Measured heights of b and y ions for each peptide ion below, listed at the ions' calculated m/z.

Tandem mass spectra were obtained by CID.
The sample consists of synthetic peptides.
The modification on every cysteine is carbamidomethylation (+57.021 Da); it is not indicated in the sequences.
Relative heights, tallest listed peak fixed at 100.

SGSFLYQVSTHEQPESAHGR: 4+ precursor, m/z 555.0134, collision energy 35
175.119 = 6.3 (y1)
176.428 = 0.7 (y5^3)
185.103 = 6.9 (y3^2)
219.442 = 1.1 (y6^3)
220.622 = 2.0 (y4^2)
232.093 = 31.7 (b3)
232.140 = 31.7 (y2)
264.138 = 13.6 (y5^2)
294.479 = 3.9 (y8^3)
337.493 = 1.9 (y9^3)
369.199 = 13.4 (y3)
377.186 = 56.3 (y7^2)
379.161 = 23.2 (b4)
383.179 = 21.6 (y10^3)
416.862 = 18.7 (y11^3)
440.236 = 13.2 (y4)
441.215 = 12.7 (y8^2)
492.245 = 73.9 (b5)
521.582 = 1.3 (y14^3)
527.268 = 43.5 (y5)
604.291 = 5.7 (b11^2)
655.309 = 15.8 (b6)
662.638 = 2.3 (b18^3)
662.654 = 2.3 (y17^3)
668.305 = 67.2 (y12^2)
668.812 = 67.2 (b12^2)
681.645 = 4.7 (b19^3)
691.664 = 8.2 (y18^3)
710.672 = 49.1 (y19^3)
717.840 = 100.0 (y13^2)
732.841 = 11.7 (b13^2)
753.364 = 25.1 (y7)
781.368 = 1.7 (b14^2)
781.869 = 36.0 (y14^2)
783.367 = 15.3 (b7)
845.889 = 3.0 (b15^2)
863.401 = 36.4 (y15^2)
881.422 = 5.8 (y8)
882.436 = 11.0 (b8)
889.405 = 0.5 (b16^2)
919.943 = 7.3 (y16^2)
924.924 = 1.7 (b17^2)
969.468 = 2.4 (b9)
993.453 = 0.5 (b18^2)
993.477 = 0.5 (y17^2)
1010.465 = 0.7 (y9)
1021.964 = 0.4 (b19^2)
1036.993 = 0.8 (y18^2)
1207.574 = 0.3 (b11)
1336.617 = 0.2 (b12)
1464.675 = 0.4 (b13)

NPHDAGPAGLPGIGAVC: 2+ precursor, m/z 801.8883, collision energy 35
278.117 = 3.9 (y2)
349.154 = 0.7 (y3)
349.162 = 0.7 (b3)
406.175 = 5.7 (y4)
409.183 = 1.0 (b9^2)
464.189 = 0.7 (b4)
514.251 = 1.1 (b11^2)
519.260 = 1.3 (y5)
535.226 = 2.8 (b5)
542.762 = 1.1 (b12^2)
576.281 = 3.2 (y6)
592.247 = 5.5 (b6)
599.304 = 2.7 (b13^2)
627.815 = 2.8 (b14^2)
663.333 = 12.6 (b15^2)
673.334 = 100.0 (y7)
689.300 = 1.4 (b7)
696.340 = 1.2 (y15^2)
712.868 = 60.5 (b16^2)
744.867 = 5.4 (y16^2)
760.337 = 9.9 (b8)
786.418 = 8.3 (y8)
817.359 = 5.0 (b9)
843.439 = 8.1 (y9)
914.476 = 1.4 (y10)
930.443 = 95.0 (b10)
1011.529 = 6.4 (y11)
1027.496 = 3.4 (b11)
1068.551 = 5.2 (y12)
1084.517 = 1.3 (b12)
1139.588 = 3.6 (y13)
1197.601 = 26.9 (b13)
1254.615 = 5.5 (y14)
1254.623 = 5.5 (b14)
1325.660 = 10.9 (b15)
1391.674 = 0.2 (y15)
1424.728 = 4.6 (b16)
1488.726 = 0.2 (y16)

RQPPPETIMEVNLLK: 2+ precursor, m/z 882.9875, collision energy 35
260.197 = 2.6 (y2)
285.167 = 14.1 (b2)
373.281 = 6.8 (y3)
382.220 = 4.8 (b3)
460.253 = 7.4 (b8^2)
479.272 = 7.3 (b4)
480.283 = 2.0 (y8^2)
487.324 = 9.3 (y4)
576.325 = 4.3 (b5)
586.392 = 19.7 (y5)
590.295 = 57.5 (b10^2)
595.328 = 2.7 (y10^2)
639.829 = 43.4 (b11^2)
692.381 = 11.5 (y12^2)
696.851 = 22.7 (b12^2)
705.368 = 12.1 (b6)
715.435 = 9.9 (y6)
740.908 = 4.7 (y13^2)
753.393 = 100.0 (b13^2)
806.416 = 12.1 (b7)
809.935 = 34.2 (b14^2)
846.475 = 22.5 (y7)
919.500 = 25.5 (b8)
959.559 = 3.3 (y8)
1050.540 = 25.5 (b9)
1060.607 = 7.5 (y9)
1179.583 = 48.9 (b10)
1189.650 = 2.5 (y10)
1278.651 = 28.5 (b11)
1286.702 = 2.1 (y11)
1383.755 = 5.5 (y12)
1392.694 = 19.7 (b12)
1480.808 = 26.7 (y13)
1505.778 = 28.4 (b13)
1608.867 = 3.1 (y14)
1618.862 = 17.5 (b14)

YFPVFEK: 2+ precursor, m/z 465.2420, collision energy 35
147.113 = 0.2 (y1)
261.650 = 0.1 (y4^2)
276.155 = 0.2 (y2)
310.176 = 8.8 (y5^2)
311.139 = 51.1 (b2)
383.710 = 0.5 (y6^2)
408.192 = 0.4 (b3)
423.224 = 0.9 (y3)
507.260 = 0.2 (b4)
522.292 = 1.1 (y4)
619.345 = 100.0 (y5)
654.329 = 0.2 (b5)
766.413 = 1.3 (y6)
783.371 = 0.4 (b6)

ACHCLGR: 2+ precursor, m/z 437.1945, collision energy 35
175.119 = 8.0 (y1)
232.075 = 14.5 (b2)
232.140 = 14.5 (y2)
253.131 = 12.5 (y4^2)
265.086 = 1.5 (b4^2)
321.628 = 100.0 (b5^2)
321.661 = 100.0 (y5^2)
345.224 = 24.4 (y3)
350.139 = 2.5 (b6^2)
369.134 = 11.1 (b3)
401.676 = 27.3 (y6^2)
505.255 = 30.8 (y4)
529.165 = 12.9 (b4)
642.249 = 49.2 (b5)
642.314 = 49.2 (y5)
699.270 = 4.6 (b6)
802.345 = 0.2 (y6)

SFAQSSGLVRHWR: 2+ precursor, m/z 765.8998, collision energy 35
235.108 = 12.9 (b2)
306.145 = 13.4 (b3)
361.198 = 30.7 (y2)
434.203 = 7.8 (b4)
462.270 = 25.0 (y7^2)
498.257 = 100.0 (y3)
505.786 = 19.5 (y8^2)
517.275 = 6.4 (b10^2)
521.235 = 9.5 (b5)
549.302 = 20.1 (y9^2)
585.804 = 20.7 (b11^2)
608.267 = 14.1 (b6)
613.331 = 14.3 (y10^2)
648.850 = 35.8 (y11^2)
654.358 = 17.2 (y4)
665.289 = 21.2 (b7)
678.844 = 35.1 (b12^2)
722.384 = 26.1 (y12^2)
753.427 = 13.7 (y5)
778.373 = 8.4 (b8)
866.511 = 3.8 (y6)
877.441 = 7.3 (b9)
923.532 = 15.6 (y7)
1010.564 = 8.3 (y8)
1033.542 = 77.0 (b10)
1097.596 = 12.2 (y9)
1170.601 = 45.4 (b11)
1225.655 = 1.8 (y10)
1356.681 = 75.0 (b12)

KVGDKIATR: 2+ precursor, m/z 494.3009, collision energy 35
175.119 = 29.1 (y1)
228.171 = 13.5 (b2)
230.648 = 0.7 (y4^2)
276.167 = 5.3 (y2)
285.192 = 3.5 (b3)
294.695 = 3.6 (y5^2)
321.203 = 1.6 (b6^2)
347.204 = 19.7 (y3)
352.208 = 4.6 (y6^2)
356.721 = 1.7 (b7^2)
380.719 = 29.6 (y7^2)
400.219 = 60.8 (b4)
407.245 = 6.0 (b8^2)
430.253 = 87.9 (y8^2)
460.288 = 31.2 (y4)
528.314 = 20.5 (b5)
588.383 = 72.9 (y5)
641.398 = 6.0 (b6)
703.410 = 19.4 (y6)
712.435 = 2.8 (b7)
760.431 = 100.0 (y7)
813.483 = 14.1 (b8)
859.500 = 47.2 (y8)

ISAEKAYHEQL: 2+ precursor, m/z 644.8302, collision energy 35
201.123 = 2.9 (b2)
260.160 = 3.8 (y2)
272.160 = 0.9 (b3)
345.166 = 0.2 (y5^2)
382.203 = 0.6 (b7^2)
389.203 = 3.5 (y3)
401.203 = 7.0 (b4)
444.732 = 1.7 (y7^2)
450.732 = 2.7 (b8^2)
509.254 = 2.8 (y8^2)
515.254 = 12.2 (b9^2)
526.262 = 20.3 (y4)
529.298 = 3.9 (b5)
544.772 = 27.8 (y9^2)
579.283 = 100.0 (b10^2)
588.288 = 61.6 (y10^2)
600.335 = 9.4 (b6)
689.325 = 12.3 (y5)
760.362 = 20.2 (y6)
763.398 = 14.9 (b7)
888.457 = 16.4 (y7)
900.457 = 28.9 (b8)
1017.500 = 6.7 (y8)
1029.500 = 29.5 (b9)
1088.537 = 9.2 (y9)
1157.559 = 1.0 (b10)
1175.569 = 3.5 (y10)

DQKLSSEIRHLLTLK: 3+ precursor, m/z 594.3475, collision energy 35
181.126 = 0.4 (y3^2)
243.140 = 3.6 (b4^2)
244.093 = 10.1 (b2)
260.197 = 4.0 (y2)
294.210 = 0.7 (y5^2)
330.172 = 0.4 (b6^2)
361.245 = 2.6 (y3)
362.739 = 1.5 (y6^2)
372.188 = 2.4 (b3)
451.235 = 0.3 (b8^2)
474.329 = 2.1 (y4)
485.272 = 7.5 (b4)
497.332 = 66.6 (y8^2)
529.285 = 12.7 (b9^2)
561.853 = 10.2 (y9^2)
597.815 = 0.2 (b10^2)
605.369 = 4.8 (y10^2)
648.885 = 47.8 (y11^2)
654.357 = 3.3 (b11^2)
659.336 = 7.8 (b6)
705.427 = 91.0 (y12^2)
710.899 = 10.6 (b12^2)
724.472 = 3.4 (y6)
761.423 = 17.6 (b13^2)
769.475 = 100.0 (y13^2)
788.378 = 8.1 (b7)
817.965 = 19.8 (b14^2)
833.504 = 1.6 (y14^2)
880.573 = 0.4 (y7)
901.463 = 0.4 (b8)
993.657 = 0.7 (y8)
1057.564 = 1.4 (b9)
1122.699 = 0.2 (y9)
1209.731 = 0.1 (y10)
1296.763 = 0.1 (y11)